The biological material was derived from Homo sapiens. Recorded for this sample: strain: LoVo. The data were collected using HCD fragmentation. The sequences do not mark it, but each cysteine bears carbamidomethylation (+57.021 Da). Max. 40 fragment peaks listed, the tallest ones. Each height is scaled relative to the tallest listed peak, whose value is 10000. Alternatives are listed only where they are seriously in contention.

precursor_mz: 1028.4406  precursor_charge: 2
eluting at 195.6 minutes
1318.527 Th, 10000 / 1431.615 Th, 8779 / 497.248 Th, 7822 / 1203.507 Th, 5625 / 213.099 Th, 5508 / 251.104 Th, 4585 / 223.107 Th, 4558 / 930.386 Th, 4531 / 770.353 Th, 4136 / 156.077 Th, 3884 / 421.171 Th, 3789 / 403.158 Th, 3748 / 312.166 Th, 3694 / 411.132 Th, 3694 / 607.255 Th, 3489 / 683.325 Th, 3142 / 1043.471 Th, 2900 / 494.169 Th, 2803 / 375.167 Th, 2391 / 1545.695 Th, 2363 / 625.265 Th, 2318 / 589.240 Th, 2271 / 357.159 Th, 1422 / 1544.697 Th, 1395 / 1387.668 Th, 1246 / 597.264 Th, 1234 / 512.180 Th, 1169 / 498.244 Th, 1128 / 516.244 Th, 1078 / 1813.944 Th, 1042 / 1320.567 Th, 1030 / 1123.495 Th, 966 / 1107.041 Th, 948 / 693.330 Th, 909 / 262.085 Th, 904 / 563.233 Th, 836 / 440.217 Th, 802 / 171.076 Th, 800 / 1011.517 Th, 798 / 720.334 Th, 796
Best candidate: SYCTLLDCLCSWGQVGH (prob. 99%)
Monoisotopic mass: 2054.8649 Da
Matched intensity: 80%
Bonds covered: 14 of 16
Protein: Condensin-2 complex subunit G2 (NCAPG2, Q86XI2)
Location: 705-721
Measured neutral mass: 2054.867 Da
Residues the ladder does not order: S1-Y2, G13-Q14
Peak labels: y1 156.077; y2 213.099; a2 223.107; b2 251.104; CT internal 262.085; y3 312.166; CTL-H2O internal 357.159; CTL internal 375.167; b3 411.132; b4-H2O 494.169; y5 497.248; b4 512.180; b5-H2O 607.255; b5 625.265; y6 683.325; b6-H2O 720.334; y7 770.353; y8 930.386; y9 1043.471; y10 1203.507; y11 1318.527; y12 1431.615; y13 1544.697; y13 isotope 1545.695